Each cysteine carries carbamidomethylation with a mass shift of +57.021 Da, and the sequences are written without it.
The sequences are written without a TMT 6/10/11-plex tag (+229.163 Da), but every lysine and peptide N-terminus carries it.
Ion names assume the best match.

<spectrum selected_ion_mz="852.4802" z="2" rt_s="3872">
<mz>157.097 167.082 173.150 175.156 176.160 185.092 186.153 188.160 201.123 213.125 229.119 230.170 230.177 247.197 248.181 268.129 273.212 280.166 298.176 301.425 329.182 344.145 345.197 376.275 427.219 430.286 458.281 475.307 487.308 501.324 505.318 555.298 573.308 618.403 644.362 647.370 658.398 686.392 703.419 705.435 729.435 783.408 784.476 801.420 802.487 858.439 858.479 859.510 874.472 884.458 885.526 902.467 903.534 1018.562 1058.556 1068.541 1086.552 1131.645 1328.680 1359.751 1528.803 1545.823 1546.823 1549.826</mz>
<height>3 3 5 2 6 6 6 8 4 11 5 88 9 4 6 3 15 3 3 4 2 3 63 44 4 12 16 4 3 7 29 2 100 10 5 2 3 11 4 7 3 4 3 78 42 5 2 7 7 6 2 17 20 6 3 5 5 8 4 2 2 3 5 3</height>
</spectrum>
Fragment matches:
157.097: internal PS-CO
167.082: internal PS-H2O
185.092: internal PS
201.123: internal SI
229.119: internal LD
230.170: cleaved tag
280.166: internal PSI-H2O
298.176: internal PSI
344.145: internal DLD
345.197: b1
376.275: y1
427.219: internal LDTP
430.286: a2
458.281: b2
487.308: y2-H2O
505.318: y2
555.298: b3-H2O
573.308: b3
618.403: y3
658.398: a4
686.392: b4
705.435: y4
783.408: b5-H2O
784.476: y5-H2O
801.420: b5
802.487: y5
874.472: a6
884.458: b6-H2O
885.526: y6-H2O
902.467: b6
903.534: y6
1018.562: y7
1058.556: a8
1068.541: b8-H2O
1086.552: b8
1131.645: y8
1328.680: b10
1359.751: y10
Rank 1: DLDLDTPSIEK - 99%
Elemental formula: C69[13C]8H128N14[15N]2O26
Monoisotopic mass: 1702.9395 Da
Mass error: +3.7 ppm
Cleavages seen: 10 of 10
Source protein: Ryanodine receptor 2 (Ryr2, E9Q401)
Observed mass: 1702.946 Da

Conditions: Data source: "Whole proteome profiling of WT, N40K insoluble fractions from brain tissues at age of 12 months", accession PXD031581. In terms of species, the sample is from Mus musculus. The sample: run type: fraction series; material: hippocampus; time: 12 months of age; extract: RIPA-insoluble fraction (8 M urea, 2% SDS); tmt mix: wild type and N40K transgenic; fraction: 32. Proteins were cut into peptides with trypsin. Mass spectrometer: Q Exactive HF. Fragmentation method: HCD.